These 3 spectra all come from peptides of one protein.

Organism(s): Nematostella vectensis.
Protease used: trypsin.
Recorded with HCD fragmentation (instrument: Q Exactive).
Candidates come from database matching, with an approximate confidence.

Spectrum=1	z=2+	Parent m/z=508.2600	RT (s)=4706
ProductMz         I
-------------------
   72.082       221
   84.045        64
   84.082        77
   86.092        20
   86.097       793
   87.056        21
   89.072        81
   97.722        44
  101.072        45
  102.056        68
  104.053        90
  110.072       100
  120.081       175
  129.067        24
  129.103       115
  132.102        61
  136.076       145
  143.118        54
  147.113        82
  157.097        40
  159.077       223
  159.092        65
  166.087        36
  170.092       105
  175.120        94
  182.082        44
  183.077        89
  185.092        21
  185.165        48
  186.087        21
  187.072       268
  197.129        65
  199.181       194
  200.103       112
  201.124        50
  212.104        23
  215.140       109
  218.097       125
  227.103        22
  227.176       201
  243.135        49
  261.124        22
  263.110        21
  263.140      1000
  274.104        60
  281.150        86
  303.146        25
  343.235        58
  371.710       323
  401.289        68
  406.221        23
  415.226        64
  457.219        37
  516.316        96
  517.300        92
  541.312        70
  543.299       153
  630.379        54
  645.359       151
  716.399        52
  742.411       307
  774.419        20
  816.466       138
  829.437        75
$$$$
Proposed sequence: DASPEDLIR (firm, 99%)
Peak labels: imm E-H2O (84.045); imm L/I (86.097); imm E (102.056); a2 (159.077); y1 (175.120); b2 (187.072); b3 (274.104); y6++ (371.710); y3 (401.289); y7-H2O++ (406.221); y7++ (415.226); y4 (516.316); y5 (645.359); y6 (742.411); y7 (829.437)

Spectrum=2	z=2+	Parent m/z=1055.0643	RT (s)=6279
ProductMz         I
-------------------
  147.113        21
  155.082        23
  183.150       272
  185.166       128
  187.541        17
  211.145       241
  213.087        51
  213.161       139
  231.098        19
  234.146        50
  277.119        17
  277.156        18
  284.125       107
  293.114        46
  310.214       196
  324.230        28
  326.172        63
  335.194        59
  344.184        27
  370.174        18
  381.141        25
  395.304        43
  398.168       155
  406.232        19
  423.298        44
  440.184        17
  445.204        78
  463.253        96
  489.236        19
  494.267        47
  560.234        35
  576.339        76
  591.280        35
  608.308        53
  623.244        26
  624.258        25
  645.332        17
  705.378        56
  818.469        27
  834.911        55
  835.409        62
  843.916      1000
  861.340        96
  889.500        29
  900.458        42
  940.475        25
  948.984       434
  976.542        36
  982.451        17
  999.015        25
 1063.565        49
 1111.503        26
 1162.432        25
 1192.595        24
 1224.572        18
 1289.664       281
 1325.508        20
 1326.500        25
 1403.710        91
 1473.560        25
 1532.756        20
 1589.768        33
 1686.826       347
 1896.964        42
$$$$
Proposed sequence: LVPLPGENPESSALELGATSK (firm, 99%)
Peak labels: y1 (147.113); int PG (155.082); int PL-CO (183.150); a2 (185.166); int PL (211.145); b2 (213.161); y2 (234.146); int PGE (284.125); b3 (310.214); y3 (335.194); a4 (395.304); int PGEN (398.168); y4 (406.232); b4 (423.298); y5 (463.253); int PLPGE (494.267); y6 (576.339); int PLPGEN (608.308); y13++ (645.332); y7 (705.378); y8 (818.469); y17-H2O++ (834.911); y17-NH3++ (835.409); y17++ (843.916); y9 (889.500); y18++ (900.458); y19-NH3++ (940.475); y19++ (948.984); y10 (976.542); y11 (1063.565); y13 (1289.664); y14 (1403.710); y15 (1532.756); y16 (1589.768); y17 (1686.826); y19 (1896.964)

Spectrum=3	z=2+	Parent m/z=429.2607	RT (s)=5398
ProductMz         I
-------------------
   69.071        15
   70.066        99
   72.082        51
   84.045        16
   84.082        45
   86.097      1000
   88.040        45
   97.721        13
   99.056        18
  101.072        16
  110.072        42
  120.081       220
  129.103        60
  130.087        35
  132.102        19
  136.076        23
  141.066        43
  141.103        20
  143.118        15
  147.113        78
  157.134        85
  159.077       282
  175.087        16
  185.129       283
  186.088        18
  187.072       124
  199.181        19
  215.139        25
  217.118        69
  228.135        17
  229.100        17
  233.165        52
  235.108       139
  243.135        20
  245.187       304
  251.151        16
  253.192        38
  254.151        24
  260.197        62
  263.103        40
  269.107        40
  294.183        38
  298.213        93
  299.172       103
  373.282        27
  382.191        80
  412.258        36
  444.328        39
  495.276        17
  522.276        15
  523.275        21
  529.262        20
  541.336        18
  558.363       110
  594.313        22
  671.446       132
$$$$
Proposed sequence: DALNALLK (firm, 99%)
Peak labels: imm K-NH3 (84.082); imm L/I (86.097); a1 (88.040); y1-H2O (129.103); y1-NH3 (130.087); y1 (147.113); int AL-CO (157.134); a2 (159.077); int AL (185.129); int NA (186.088); b2 (187.072); int LN (228.135); y2 (260.197); int ALL (298.213); int ALN (299.172); y3 (373.282); int LNAL (412.258); y5-NH3 (541.336); y5 (558.363); y6 (671.446)

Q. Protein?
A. Talin (NEMVEDRAFT_v1g159935, A7RL15).